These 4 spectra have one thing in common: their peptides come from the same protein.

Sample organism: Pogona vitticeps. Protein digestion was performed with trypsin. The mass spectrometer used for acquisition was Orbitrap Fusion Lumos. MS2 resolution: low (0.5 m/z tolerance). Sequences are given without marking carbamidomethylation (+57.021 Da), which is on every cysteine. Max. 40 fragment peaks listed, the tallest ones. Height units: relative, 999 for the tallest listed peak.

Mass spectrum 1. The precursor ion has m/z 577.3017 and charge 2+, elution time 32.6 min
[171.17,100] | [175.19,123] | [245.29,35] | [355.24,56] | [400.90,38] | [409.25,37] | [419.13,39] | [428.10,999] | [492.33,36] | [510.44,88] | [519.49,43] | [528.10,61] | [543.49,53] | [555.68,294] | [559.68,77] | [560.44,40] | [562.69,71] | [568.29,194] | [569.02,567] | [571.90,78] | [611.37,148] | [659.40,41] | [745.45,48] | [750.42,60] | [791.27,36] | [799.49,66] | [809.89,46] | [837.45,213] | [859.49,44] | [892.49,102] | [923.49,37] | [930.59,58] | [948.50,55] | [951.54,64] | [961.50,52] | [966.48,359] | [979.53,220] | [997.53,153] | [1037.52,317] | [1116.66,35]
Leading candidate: VAESRTTFSR [99%]
Peak identities: 428.10 = y7²⁺, 966.48 = y8-NH3, 1037.52 = y9-NH3, 979.53 = b9, 837.45 = y7-NH3, 568.29 = precursor-H2O²⁺, 611.37 = y5, 175.19 = y1, 892.49 = b8, 171.17 = b2, 510.44 = y4, 951.54 = a9, 750.42 = y6-NH3, 543.49 = b5, 961.50 = b9-H2O, 745.45 = b7, 409.25 = y3, 245.29 = y2-NH3

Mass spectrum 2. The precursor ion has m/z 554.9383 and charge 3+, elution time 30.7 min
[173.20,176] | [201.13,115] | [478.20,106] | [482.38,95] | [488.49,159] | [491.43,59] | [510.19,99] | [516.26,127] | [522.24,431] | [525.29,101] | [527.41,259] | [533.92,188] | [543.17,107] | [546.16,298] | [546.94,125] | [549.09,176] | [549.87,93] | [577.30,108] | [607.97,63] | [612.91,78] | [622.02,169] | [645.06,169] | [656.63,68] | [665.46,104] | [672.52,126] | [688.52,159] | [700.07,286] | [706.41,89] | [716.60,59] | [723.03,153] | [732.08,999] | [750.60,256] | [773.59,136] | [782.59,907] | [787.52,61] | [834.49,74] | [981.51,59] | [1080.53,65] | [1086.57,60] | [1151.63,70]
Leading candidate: VTSSHAVM(ox)KEVKESD [99%]
Peak identities: 732.08 = y13²⁺, 782.59 = y14²⁺, 522.24 = y14³⁺, 173.20 = a2, 549.09 = precursor-H2O³⁺, 645.06 = y11²⁺, 688.52 = y12²⁺, 488.49 = y13³⁺, 723.03 = y13-H2O²⁺, 773.59 = y14-H2O²⁺, 201.13 = b2, 577.30 = y5, 478.20 = y4, 482.38 = y8-H2O²⁺ or y13-H2O³⁺, 706.41 = y6, 834.49 = y7, 1151.63 = y10, 1080.53 = y9, 1086.57 = b10, 981.51 = y8, 491.43 = y8²⁺

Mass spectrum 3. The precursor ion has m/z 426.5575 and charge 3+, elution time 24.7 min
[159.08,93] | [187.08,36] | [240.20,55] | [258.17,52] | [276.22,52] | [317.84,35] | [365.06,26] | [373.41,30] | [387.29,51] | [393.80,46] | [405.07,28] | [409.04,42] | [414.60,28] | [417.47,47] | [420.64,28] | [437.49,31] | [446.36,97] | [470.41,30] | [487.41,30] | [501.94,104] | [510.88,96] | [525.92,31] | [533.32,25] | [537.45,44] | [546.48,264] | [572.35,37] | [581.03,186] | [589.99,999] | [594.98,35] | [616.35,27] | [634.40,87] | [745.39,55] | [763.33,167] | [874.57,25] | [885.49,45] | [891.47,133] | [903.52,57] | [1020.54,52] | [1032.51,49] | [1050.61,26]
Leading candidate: VSAEKETKEEK [99%]
Peak identities: 589.99 = y10²⁺, 546.48 = y9²⁺, 581.03 = y10-H2O²⁺, 763.33 = y6, 891.47 = y7, 501.94 = b9²⁺ or y8-H2O²⁺, 446.36 = y7²⁺, 510.88 = y8²⁺, 159.08 = a2, 634.40 = y5, 745.39 = b7, 240.20 = b3-H2O, 1020.54 = y8, 276.22 = y2, 187.08 = b2, 317.84 = y5²⁺, 533.32 = y4

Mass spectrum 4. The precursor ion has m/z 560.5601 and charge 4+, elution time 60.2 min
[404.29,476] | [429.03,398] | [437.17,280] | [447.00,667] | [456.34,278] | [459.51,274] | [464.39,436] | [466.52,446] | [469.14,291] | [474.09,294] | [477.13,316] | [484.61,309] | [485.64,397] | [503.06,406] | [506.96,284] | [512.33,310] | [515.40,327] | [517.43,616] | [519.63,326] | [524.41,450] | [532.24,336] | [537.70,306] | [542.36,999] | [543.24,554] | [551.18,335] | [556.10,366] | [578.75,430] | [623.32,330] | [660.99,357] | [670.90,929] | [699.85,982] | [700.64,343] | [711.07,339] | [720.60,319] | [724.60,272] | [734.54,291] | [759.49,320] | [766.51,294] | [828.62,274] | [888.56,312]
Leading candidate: AASPEKAGSPVKEVEEIISVAK [99%]
Peak identities: 517.43 = y5, 404.29 = y4, 556.10 = precursor-H2O⁴⁺, 623.32 = y11²⁺, 759.49 = y7, 888.56 = y8, 456.34 = b5, 828.62 = y16²⁺

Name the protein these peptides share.
Neurofilament medium polypeptide (NEFM, A0A6J0SBA8).

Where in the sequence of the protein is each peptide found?
VAESRTTFSR (16-25), AASPEKAGSPVKEVEEIISVAK (775-796), VSAEKETKEEK (800-810), VTSSHAVMKEVKESD (924-938).

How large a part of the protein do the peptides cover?
Coverage = 58/938 residues = 6%.